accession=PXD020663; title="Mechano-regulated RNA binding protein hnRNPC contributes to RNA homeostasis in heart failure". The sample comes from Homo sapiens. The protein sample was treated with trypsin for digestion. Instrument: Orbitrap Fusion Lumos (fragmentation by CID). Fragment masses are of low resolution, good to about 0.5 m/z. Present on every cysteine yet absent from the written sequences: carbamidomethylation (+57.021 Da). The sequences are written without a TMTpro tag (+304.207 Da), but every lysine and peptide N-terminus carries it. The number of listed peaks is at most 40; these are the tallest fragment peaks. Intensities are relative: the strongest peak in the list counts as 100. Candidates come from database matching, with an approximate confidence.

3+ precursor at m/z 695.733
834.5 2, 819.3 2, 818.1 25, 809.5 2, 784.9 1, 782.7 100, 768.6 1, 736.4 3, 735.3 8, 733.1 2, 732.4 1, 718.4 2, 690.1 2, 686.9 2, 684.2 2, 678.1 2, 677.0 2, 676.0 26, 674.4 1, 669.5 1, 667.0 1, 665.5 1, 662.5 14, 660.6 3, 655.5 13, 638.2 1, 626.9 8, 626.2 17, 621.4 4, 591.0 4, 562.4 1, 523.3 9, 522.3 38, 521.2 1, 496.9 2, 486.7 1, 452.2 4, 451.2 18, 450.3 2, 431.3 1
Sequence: DTVTTGLMGAVNVAK
ID confidence: 99%
Lower-ranked matches: none
Formula: C78[13C]14H159N19[15N]4O28S | Theoretical neutral mass: 2084.1797 Da | Explained intensity: 79% | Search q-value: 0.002 | From protein: Perilipin-4 (PLIN4, Q96Q06) | Location: 698-712 | Protein's organism: Homo sapiens | Measured neutral mass: 2084.177 Da | Residues whose order the peaks leave open: D1-L7, M8-G9
Fragment ions:
* 782.7 = b13++ or y13++
* 522.3 = y2+
* 676.0 = b11++
* 818.1 = b14++
* 451.2 = y1+
* 626.2 = b10++
* 523.3 = y2+ isotope
* 735.3 = y4+
* 452.2 = y1+ isotope
* 591.0 = b9++
* 621.4 = y3+
* 736.4 = y4+ isotope
* 496.9 = b7++
* 834.5 = y5+